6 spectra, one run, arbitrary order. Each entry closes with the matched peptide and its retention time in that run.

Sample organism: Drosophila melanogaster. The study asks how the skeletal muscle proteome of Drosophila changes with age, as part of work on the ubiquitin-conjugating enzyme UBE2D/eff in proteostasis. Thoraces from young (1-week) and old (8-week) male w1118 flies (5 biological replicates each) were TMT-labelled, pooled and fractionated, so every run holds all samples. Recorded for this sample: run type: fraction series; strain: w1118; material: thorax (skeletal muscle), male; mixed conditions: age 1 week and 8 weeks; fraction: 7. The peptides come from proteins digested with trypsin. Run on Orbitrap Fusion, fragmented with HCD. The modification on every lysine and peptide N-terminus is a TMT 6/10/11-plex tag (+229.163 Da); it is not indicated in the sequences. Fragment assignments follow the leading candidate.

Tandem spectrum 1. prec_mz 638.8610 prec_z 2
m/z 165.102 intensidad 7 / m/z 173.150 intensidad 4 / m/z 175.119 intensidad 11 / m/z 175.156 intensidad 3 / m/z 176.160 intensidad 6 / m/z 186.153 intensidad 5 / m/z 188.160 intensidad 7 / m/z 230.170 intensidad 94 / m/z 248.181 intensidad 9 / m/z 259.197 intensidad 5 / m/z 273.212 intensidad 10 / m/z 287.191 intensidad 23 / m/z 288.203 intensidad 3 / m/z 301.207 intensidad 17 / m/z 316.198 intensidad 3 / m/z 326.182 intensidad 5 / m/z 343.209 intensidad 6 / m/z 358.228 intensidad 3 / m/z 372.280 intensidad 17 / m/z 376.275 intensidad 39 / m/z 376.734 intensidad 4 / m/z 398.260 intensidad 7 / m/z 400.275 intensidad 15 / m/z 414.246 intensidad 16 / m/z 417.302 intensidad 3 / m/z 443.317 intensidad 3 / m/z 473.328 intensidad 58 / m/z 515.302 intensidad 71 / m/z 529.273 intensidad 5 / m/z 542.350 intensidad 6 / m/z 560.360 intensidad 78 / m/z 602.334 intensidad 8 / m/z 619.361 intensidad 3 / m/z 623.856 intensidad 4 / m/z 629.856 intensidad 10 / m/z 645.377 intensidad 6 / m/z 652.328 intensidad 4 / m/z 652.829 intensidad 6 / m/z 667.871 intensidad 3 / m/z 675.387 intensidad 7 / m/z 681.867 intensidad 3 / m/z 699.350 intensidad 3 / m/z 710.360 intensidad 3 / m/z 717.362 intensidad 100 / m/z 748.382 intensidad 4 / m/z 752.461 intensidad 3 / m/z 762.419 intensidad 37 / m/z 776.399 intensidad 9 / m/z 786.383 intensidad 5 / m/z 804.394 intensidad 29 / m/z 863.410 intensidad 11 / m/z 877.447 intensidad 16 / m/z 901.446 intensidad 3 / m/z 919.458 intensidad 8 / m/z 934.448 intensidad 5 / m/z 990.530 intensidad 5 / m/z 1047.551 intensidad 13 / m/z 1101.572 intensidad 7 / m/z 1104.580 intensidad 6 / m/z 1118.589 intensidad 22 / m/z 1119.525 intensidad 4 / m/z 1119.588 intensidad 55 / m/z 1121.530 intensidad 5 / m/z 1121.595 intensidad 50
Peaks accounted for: 376.28 y(1)+; 473.33 y(2)+; 560.36 y(3)+; 675.39 y(4)+; 762.42 y(5)+; 877.45 y(6)+; 990.53 y(7)+; 287.19 b(1)+; 400.28 b(2)+; 515.30 b(3)+; 602.33 b(4)+; 717.36 b(5)+; 804.39 b(6)+; 901.45 b(7)+; 542.35 y(3)-H2O+; 699.35 b(5)-H2O+; 786.38 b(6)-H2O+; 259.20 a(1)+; 372.28 a(2)+; 776.40 a(6)+; 629.86 parent-H2O++; 230.17 cleaved tag
First choice: GIDSDSPK
Match confidence: secure, 99%
Eluted at 32.7 min

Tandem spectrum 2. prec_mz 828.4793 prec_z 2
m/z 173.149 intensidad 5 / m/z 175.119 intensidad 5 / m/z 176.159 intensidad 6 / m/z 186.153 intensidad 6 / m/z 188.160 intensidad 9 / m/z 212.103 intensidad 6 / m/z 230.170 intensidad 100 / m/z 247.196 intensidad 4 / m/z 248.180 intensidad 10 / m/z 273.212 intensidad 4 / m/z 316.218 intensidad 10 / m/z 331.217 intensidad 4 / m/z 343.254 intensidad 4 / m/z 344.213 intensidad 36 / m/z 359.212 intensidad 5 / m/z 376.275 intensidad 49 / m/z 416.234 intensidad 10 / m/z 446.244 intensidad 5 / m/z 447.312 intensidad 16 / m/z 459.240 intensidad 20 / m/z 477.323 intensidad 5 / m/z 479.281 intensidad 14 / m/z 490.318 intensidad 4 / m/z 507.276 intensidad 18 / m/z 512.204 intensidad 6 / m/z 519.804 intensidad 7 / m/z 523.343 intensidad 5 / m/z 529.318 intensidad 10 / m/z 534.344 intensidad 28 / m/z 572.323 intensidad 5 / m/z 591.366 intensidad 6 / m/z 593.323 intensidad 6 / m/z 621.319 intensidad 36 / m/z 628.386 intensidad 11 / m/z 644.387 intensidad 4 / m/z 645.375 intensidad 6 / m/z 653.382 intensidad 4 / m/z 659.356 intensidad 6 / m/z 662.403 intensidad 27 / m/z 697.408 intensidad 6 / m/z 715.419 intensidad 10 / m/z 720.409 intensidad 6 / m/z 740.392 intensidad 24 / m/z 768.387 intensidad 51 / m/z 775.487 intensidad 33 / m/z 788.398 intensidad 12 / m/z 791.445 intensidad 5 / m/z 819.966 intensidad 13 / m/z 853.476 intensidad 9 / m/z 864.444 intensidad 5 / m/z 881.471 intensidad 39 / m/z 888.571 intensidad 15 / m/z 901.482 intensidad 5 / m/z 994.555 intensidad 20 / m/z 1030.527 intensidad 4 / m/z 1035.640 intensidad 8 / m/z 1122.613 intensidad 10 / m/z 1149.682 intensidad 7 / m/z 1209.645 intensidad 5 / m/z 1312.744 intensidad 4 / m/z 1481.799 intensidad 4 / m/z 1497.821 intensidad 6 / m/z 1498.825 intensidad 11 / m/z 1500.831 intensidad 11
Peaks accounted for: 376.28 y(1)+; 447.31 y(2)+; 534.34 y(3)+; 662.40 y(4)+; 775.49 y(5)+; 888.57 y(6)+; 1035.64 y(7)+; 1149.68 y(8)+; 1312.74 y(9)+; 344.21 b(1)+; 507.28 b(2)+; 621.32 b(3)+; 768.39 b(4)+; 881.47 b(5)+; 994.56 b(6)+; 1122.61 b(7)+; 1209.65 b(8)+; 644.39 y(4)-H2O+; 645.38 y(4)-NH3+; 864.44 b(5)-NH3+; 316.22 a(1)+; 479.28 a(2)+; 593.32 a(3)+; 740.39 a(4)+; 853.48 a(5)+; 819.97 parent-NH3++; 230.17 cleaved tag
First choice: NYNFIIQSAK
Match confidence: secure, 99%
Eluted at 78.9 min

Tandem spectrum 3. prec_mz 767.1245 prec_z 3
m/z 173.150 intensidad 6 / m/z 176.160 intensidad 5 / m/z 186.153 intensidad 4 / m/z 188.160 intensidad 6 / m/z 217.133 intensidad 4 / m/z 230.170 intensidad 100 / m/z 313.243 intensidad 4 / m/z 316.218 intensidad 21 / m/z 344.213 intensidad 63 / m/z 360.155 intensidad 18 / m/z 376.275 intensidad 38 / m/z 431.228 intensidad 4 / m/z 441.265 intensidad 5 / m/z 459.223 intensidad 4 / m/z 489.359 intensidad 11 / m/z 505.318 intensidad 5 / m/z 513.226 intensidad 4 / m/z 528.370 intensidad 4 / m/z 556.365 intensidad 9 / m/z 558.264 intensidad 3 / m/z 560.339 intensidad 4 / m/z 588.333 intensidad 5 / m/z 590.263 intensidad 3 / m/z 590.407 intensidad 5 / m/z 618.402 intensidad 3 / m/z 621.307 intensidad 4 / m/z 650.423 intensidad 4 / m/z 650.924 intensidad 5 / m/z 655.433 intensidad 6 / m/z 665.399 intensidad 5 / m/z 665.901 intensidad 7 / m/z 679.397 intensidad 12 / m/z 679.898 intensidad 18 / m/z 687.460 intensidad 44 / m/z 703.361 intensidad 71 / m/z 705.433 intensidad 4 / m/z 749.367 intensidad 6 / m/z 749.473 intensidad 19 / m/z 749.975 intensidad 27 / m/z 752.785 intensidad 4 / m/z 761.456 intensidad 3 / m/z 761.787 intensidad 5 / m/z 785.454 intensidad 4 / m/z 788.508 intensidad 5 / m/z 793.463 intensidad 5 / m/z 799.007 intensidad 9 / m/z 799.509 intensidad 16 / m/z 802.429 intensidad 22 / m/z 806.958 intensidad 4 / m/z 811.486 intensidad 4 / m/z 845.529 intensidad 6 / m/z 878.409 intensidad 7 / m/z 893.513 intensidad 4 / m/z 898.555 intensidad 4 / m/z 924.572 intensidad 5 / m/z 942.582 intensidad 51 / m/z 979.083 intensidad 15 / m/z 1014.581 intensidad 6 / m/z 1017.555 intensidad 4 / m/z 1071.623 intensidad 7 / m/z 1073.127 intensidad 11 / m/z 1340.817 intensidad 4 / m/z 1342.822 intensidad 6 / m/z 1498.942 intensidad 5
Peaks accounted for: 376.28 y(1)+; 489.36 y(2)+; 590.41 y(3)+; 687.46 y(4)+; 788.51 y(5)+; 845.53 y(6)+; 942.58 y(7)+; 650.42 y(8)++; 749.47 y(10)++; 799.01 y(11)++; 344.21 b(1)+; 441.27 b(2)+; 588.33 b(3)+; 703.36 b(4)+; 802.43 b(5)+; 679.40 b(8)++; 806.96 b(11)++; 924.57 y(7)-H2O+; 316.22 a(1)+; 560.34 a(3)+; 761.46 parent-NH3+++; 360.16 internal PFD; 459.22 internal PFDV; 556.37 internal PTK; 655.43 internal VPTK; 811.49 internal PTKPGT; 230.17 cleaved tag; 650.92 y(8)++ 13C; 679.90 b(8)++ 13C; 749.98 y(10)++ 13C; 761.79 parent-NH3+++ 13C; 799.51 y(11)++ 13C
First choice: NPFDVPTKPGTPTIK
Match confidence: secure, 99%
Eluted at 81.0 min

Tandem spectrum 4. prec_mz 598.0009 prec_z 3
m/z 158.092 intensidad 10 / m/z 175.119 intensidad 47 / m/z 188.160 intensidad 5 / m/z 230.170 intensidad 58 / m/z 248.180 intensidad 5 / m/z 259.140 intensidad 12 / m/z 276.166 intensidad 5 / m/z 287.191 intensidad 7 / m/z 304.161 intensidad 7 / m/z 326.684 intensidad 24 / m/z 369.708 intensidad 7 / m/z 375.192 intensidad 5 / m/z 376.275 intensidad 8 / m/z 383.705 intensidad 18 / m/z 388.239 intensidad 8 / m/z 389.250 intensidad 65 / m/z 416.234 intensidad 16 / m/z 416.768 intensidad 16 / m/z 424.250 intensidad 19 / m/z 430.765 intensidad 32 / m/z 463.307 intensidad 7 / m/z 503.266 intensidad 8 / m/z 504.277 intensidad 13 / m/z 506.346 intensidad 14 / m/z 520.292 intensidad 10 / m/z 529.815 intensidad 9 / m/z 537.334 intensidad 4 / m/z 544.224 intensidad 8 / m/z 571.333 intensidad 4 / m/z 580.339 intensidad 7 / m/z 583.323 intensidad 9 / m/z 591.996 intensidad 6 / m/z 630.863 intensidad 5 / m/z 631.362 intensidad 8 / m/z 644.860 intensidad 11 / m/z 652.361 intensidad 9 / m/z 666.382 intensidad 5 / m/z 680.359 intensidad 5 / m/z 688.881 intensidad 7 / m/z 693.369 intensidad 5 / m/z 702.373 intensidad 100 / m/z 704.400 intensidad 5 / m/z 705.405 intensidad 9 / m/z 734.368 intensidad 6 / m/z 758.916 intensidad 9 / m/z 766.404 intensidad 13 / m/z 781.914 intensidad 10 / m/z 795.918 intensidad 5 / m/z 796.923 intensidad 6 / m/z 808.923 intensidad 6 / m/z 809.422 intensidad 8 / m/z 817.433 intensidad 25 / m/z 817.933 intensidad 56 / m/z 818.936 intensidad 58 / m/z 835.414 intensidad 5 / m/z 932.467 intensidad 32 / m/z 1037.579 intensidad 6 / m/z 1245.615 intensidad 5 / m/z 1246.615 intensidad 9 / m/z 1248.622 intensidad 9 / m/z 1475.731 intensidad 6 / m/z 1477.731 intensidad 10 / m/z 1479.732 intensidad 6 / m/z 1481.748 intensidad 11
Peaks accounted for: 175.12 y(1)+; 276.17 y(2)+; 389.25 y(3)+; 504.28 y(4)+; 734.37 y(6)+; 835.41 y(7)+; 932.47 y(8)+; 688.88 y(10)++; 287.19 b(1)+; 416.23 b(2)+; 503.27 b(3)+; 430.77 b(4)++; 529.82 b(6)++; 580.34 b(7)++; 644.86 b(8)++; 702.37 b(9)++; 758.92 b(10)++; 158.09 y(1)-NH3+; 259.14 y(2)-NH3+; 571.33 b(7)-H2O++; 693.37 b(9)-H2O++; 388.24 a(2)+; 592.00 parent-H2O+++; 544.22 internal PTTED; 230.17 cleaved tag
First choice: GESKPTTEDLTR
Match confidence: secure, 99%
Eluted at 30.8 min

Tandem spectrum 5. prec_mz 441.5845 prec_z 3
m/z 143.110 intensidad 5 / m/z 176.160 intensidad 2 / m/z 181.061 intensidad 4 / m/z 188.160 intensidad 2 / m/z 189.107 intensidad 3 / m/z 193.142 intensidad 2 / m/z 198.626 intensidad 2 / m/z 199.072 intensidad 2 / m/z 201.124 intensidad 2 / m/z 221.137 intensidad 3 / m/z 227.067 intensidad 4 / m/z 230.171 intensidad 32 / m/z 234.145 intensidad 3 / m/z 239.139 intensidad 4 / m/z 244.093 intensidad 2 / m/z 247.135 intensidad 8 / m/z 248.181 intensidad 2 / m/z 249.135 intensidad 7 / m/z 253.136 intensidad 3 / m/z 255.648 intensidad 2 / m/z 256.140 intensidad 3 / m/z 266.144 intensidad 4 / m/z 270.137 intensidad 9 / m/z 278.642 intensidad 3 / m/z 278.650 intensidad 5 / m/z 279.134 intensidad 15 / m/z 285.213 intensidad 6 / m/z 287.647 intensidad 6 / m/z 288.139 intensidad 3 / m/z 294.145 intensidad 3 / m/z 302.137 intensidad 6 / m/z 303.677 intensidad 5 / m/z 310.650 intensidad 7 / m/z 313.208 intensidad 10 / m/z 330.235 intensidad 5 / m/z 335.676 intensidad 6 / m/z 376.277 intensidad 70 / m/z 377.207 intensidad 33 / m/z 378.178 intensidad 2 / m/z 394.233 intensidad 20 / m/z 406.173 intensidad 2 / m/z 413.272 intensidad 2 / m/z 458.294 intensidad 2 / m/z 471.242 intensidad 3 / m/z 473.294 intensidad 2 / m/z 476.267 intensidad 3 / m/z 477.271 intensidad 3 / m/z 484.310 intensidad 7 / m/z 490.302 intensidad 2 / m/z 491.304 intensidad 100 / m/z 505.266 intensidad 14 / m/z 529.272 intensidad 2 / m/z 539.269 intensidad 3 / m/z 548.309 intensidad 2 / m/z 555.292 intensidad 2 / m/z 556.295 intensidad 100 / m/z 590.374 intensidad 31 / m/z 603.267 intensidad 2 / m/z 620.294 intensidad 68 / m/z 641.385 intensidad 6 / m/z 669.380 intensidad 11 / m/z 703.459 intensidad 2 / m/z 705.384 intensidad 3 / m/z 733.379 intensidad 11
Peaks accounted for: 376.28 y(1)+; 491.30 y(2)+; 590.37 y(3)+; 703.46 y(4)+; 377.21 b(1)+; 505.27 b(2)+; 620.29 b(3)+; 733.38 b(4)+; 473.29 y(2)-H2O+; 556.30 b(3)-CH4SO+; 603.27 b(3)-NH3+; 669.38 b(4)-CH4SO+; 477.27 a(2)+; 705.38 a(4)+; 244.09 internal QD; 230.17 cleaved tag
First choice: M(+15.99)QDLVDK
Match confidence: secure, 99%
Eluted at 37.7 min

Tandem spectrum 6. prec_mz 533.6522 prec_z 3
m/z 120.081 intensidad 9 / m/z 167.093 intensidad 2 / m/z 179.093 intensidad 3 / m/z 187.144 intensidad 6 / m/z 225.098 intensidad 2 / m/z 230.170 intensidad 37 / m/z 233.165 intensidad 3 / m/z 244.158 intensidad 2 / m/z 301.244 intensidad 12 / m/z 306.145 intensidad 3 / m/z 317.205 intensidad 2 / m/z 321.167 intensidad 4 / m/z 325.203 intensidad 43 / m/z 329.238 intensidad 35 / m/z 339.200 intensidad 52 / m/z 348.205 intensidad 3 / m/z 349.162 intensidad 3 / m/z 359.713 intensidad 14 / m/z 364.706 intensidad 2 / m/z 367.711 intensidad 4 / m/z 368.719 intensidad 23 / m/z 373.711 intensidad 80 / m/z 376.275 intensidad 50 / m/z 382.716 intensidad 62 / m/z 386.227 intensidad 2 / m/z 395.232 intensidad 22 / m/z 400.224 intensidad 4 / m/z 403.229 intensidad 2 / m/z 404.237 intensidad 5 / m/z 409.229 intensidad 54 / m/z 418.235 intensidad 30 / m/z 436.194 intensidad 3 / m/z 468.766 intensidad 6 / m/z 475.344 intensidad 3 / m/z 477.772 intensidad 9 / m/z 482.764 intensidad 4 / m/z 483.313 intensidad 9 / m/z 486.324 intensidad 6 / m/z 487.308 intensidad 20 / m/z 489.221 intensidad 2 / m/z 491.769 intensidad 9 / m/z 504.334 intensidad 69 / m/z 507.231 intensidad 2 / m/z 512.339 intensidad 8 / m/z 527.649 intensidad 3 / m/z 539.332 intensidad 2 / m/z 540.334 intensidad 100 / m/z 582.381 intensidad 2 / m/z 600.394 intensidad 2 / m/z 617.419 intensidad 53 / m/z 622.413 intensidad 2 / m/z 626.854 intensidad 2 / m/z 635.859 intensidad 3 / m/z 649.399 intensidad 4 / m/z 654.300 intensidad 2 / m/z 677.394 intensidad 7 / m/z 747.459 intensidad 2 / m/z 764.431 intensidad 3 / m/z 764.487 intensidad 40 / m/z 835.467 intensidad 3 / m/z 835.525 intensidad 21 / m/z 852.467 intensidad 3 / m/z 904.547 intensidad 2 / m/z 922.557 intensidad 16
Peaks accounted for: 376.28 y(1)+; 504.33 y(2)+; 617.42 y(3)+; 764.49 y(4)+; 835.53 y(5)+; 922.56 y(6)+; 635.86 y(10)++; 329.24 b(1)+; 483.31 b(3)+; 540.33 b(4)+; 677.39 b(5)+; 339.20 b(5)++; 764.43 b(6)+; 382.72 b(6)++; 835.47 b(7)+; 418.24 b(7)++; 491.77 b(8)++; 486.32 y(2)-H2O+; 487.31 y(2)-NH3+; 244.16 y(2)-NH3++; 600.39 y(3)-NH3+; 747.46 y(4)-NH3+; 904.55 y(6)-H2O+; 626.85 y(10)-H2O++; 373.71 b(6)-H2O++; 409.23 b(7)-H2O++; 482.76 b(8)-H2O++; 301.24 a(1)+; 512.34 a(4)+; 649.40 a(5)+; 527.65 parent-H2O+++; 225.10 internal HS; 306.15 internal SAF; 349.16 internal PGGH; 436.19 internal PGGHS; 507.23 internal PGGHSA; 120.08 immonium F; 230.17 cleaved tag
First choice: VPGGHSAFLQK
Match confidence: secure, 99%
Eluted at 49.9 min